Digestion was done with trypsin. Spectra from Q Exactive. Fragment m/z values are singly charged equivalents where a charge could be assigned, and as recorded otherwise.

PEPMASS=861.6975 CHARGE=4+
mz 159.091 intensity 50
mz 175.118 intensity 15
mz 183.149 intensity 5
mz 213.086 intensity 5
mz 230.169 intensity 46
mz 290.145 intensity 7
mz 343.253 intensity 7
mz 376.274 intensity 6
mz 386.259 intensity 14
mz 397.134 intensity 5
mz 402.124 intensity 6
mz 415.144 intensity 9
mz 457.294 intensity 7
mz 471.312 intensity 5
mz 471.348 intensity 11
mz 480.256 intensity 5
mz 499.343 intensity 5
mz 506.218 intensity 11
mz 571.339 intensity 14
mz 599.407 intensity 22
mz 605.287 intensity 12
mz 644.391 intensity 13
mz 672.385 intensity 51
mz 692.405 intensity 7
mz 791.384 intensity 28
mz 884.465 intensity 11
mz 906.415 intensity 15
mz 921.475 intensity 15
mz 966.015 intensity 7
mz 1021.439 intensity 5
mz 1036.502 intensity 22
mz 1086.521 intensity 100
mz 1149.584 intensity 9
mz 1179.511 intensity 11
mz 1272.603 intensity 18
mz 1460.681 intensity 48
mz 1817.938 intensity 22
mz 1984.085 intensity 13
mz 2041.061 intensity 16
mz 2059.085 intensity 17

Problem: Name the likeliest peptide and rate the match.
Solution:
1) [TMT6plex]-LNNTPDSDWLQLK[TMT6plex]PLAGTDDSVVSEDR | confident, 99%

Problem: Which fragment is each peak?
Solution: immonium W (159.091), y1 (175.118), int. PD (213.086), intact tag (230.169), y2 (290.145), b1 (343.253), int. PDSD (415.144), b2 (457.294), int. LK[TMT6plex] (471.348), y4 (506.218), b3 (571.339), int. QLK[TMT6plex] (599.407), y5 (605.287), a4 (644.391), b4 (672.385), y7 (791.384), b6 (884.465), y8 (906.415), y16^2 (966.015), y9 (1021.439), b8 (1086.521), y11 (1179.511), b9 (1272.603), y14 (1460.681), y15 (1817.938), b13 (1984.085), y17-H2O (2041.061), y17 (2059.085)

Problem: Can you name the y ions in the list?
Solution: y1, y2, y4, y5, y7, y8, y9, y11, y14, y15, y16 and y17.

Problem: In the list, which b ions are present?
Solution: b1, b2, b3, b4, b6, b8, b9 and b13.

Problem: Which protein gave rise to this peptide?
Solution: Zinc transporter ZIP10 (SLC39A10, Q9ULF5), residues 550 to 576.

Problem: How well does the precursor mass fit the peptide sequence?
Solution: The m/z calculates to 861.6978, so the error is -0.4 ppm.